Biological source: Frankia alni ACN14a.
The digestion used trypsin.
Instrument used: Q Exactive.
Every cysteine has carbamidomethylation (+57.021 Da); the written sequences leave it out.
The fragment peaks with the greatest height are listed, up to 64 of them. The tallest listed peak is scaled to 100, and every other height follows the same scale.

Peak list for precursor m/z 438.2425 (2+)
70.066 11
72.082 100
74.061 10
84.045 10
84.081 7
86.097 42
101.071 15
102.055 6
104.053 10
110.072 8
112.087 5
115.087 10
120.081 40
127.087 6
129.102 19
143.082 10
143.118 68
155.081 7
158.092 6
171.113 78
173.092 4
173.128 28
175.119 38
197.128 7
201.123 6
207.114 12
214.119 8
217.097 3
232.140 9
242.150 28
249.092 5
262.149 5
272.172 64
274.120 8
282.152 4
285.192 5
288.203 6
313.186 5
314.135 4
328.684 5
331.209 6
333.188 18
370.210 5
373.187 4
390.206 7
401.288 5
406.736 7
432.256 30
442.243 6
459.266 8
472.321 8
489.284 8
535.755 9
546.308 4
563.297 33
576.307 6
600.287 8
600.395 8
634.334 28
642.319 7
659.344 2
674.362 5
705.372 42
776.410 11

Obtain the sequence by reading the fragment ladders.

The 2+ precursor ion, m/z 438.2425, has neutral mass 874.470 Da.

y ladder, read from the C-terminal end, beginning with water plus a proton (19.018):
y1 175.119: +156.101 = R
y2 262.149: +87.030 = S
y3 333.188: +71.039 = A
y4 432.256: +99.068 = V
y5 563.297: +131.041 = M
y6 634.334: +71.037 = A
y7 705.372: +71.038 = A
y8 776.410: +71.038 = A
From the final y ion to the whole peptide (MH+): 99.07 = V

We read the b series from the N-terminus, starting from a proton (1.007):
b2 171.113: +170.106 = maybe A + V, or G + L/I; order not shown
b3 242.150: +71.037 = A
b4 313.186: +71.036 = A

The spectrum matches VAAAMVASR, whose calculated mass is 874.469 Da.

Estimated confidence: secure, 99%
Explained peaks:
72.082  imm. V
104.053  imm. M
112.087  imm. R-NH3
115.087  int AA-CO
143.082  int AA
143.118  a2+
158.092  y1-NH3+
171.113  b2+
175.119  y1+
214.119  int AAA
242.150  b3+
262.149  y2+
274.120  int AAM
282.152  y5++
285.192  a4+
313.186  b4+
333.188  y3+
432.256  y4+
563.297  y5+
634.334  y6+
705.372  y7+
776.410  y8+